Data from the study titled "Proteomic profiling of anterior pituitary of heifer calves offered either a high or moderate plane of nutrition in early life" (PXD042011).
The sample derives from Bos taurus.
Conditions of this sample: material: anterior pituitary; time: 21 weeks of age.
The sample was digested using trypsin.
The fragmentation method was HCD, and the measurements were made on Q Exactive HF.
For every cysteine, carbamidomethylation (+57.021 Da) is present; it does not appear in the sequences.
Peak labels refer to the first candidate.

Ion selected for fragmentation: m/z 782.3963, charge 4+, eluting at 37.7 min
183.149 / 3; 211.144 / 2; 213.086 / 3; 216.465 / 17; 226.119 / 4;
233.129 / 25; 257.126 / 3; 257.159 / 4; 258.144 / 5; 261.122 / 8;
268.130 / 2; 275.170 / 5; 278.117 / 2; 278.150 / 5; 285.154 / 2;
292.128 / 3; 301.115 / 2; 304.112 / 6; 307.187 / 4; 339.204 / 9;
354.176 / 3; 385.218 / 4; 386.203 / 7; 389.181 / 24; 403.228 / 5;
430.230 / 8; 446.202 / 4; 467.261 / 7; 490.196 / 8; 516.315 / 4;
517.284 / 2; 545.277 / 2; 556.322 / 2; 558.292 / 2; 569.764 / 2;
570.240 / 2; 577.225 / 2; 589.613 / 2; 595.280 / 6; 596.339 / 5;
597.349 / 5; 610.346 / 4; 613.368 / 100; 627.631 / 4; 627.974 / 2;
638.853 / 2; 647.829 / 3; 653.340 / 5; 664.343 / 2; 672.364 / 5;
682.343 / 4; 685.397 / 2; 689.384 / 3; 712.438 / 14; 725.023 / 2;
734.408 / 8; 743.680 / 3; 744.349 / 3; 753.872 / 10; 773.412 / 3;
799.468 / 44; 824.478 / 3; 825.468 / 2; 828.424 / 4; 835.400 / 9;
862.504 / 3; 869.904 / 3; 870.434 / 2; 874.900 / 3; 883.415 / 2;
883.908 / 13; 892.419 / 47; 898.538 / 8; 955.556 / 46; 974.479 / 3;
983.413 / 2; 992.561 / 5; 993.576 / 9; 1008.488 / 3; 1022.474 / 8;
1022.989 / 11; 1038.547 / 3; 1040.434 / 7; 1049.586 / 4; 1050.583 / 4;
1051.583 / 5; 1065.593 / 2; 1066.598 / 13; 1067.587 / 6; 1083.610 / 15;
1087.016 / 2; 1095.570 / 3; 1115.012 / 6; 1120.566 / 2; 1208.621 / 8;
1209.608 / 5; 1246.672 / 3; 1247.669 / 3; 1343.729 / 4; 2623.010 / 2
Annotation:
ion	m/z
internal PL-CO	183.149
internal PL	211.144
internal PD	213.086
internal PY-CO	233.129
internal QQ	257.126
y2-H2O	257.159
y2-NH3	258.144
internal PY	261.122
y2	275.170
internal QGV	285.154
internal YQ	292.128
internal ESS	304.112
y5^2	307.187
internal PLQ	339.204
y3-H2O	385.218
y3-NH3	386.203
internal PYQ	389.181
y3	403.228
internal PYQG	446.202
internal PLQQ	467.261
internal PDYN	490.196
y4	516.315
b15^3	595.280
y5-NH3	596.339
b5	597.349
y5	613.368
b16^3	627.631
b11^2	647.829
y12^2	672.364
y6	712.438
b6	734.408
b19^3	743.680
b13^2	753.872
y7	799.468
b14^2	835.400
b7	862.504
b15-H2O^2	883.415
b15-NH3^2	883.908
b15^2	892.419
y8	898.538
y9	955.556
b17^2	1022.474
y10-H2O	1065.593
y10-NH3	1066.598
y10	1083.610
b19^2	1115.012
b9	1120.566
y11	1246.672
y11 13C	1247.669
y12	1343.729
Top candidate: LRQQAHKEESSPDYNPYQGVSVPLQQK 0.99
PTMs: none | Formula: C136H212N40O45 | Theoretical neutral mass: 3125.5530 Da | Protein: Secretogranin-2 (SCG2, P20616) | Observed mass: 3125.556 Da